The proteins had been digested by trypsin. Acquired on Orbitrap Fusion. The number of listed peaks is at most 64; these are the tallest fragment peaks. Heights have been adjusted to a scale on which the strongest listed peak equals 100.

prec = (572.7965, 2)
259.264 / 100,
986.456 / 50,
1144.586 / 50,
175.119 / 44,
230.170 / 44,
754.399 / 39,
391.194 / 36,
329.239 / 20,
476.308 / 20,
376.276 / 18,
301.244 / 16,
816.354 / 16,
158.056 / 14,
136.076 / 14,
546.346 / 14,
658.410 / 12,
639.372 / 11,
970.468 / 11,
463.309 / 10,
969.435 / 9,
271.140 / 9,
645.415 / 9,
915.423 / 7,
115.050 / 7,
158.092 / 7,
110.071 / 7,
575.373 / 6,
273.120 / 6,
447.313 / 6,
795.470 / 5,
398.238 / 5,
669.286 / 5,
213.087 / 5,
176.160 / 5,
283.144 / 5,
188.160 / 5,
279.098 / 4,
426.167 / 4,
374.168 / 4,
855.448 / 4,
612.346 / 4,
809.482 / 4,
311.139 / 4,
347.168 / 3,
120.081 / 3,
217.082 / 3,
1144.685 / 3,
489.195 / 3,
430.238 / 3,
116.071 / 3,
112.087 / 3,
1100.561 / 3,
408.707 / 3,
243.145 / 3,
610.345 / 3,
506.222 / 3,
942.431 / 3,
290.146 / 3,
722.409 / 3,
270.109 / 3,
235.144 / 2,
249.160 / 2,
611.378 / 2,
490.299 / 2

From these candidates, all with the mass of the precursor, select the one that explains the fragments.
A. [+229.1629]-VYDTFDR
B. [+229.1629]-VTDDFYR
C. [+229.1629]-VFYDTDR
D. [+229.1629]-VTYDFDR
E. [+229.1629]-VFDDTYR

Answer: C
Counting the matched b and y ions gives 6 for A, 4 for B, 12 for C, 6 for D and 6 for E.

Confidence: 0.99
Assigned peaks:
1144.586	parent
175.119	y1
230.170	tag ion
754.399	b4
391.194	y3
329.239	b1
476.308	b2
301.244	a1
816.354	y6
136.076	imm. Y
639.372	b3
970.468	b6
158.092	y1-NH3
273.120	y2-NH3
669.286	y5
426.167	FYD internal
374.168	y3-NH3
855.448	b5
120.081	imm. F
489.195	y4-NH3
112.087	imm. R-NH3
506.222	y4
290.146	y2
611.378	a3